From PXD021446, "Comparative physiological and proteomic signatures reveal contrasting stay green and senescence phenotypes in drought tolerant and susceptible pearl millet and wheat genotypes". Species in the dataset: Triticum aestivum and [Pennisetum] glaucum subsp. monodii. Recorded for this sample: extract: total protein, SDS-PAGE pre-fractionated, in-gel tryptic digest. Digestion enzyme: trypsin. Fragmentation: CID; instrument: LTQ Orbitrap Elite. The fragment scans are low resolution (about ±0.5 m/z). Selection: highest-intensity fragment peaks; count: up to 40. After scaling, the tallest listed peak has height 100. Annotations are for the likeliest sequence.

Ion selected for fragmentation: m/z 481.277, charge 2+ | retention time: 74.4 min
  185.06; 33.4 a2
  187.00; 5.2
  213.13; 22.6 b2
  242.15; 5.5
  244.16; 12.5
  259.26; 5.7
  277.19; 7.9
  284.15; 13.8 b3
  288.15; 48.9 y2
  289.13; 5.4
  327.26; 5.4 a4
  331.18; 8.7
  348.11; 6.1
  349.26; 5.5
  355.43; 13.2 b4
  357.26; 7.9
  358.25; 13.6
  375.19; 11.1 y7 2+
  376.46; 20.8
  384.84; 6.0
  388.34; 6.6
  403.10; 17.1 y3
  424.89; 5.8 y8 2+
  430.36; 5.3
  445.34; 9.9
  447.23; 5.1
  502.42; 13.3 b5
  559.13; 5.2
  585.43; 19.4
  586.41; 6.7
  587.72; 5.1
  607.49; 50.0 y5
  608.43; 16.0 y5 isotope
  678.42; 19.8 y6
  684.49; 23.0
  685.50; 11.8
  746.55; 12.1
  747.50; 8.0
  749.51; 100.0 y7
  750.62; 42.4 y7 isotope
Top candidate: LVAAFGDIR
Match probability: 95%
Formula: C44H72N12O12 | Calculated monoisotopic mass: 960.5393 Da | Share of listed intensity explained: 64% | Cleavages seen: 7 of 8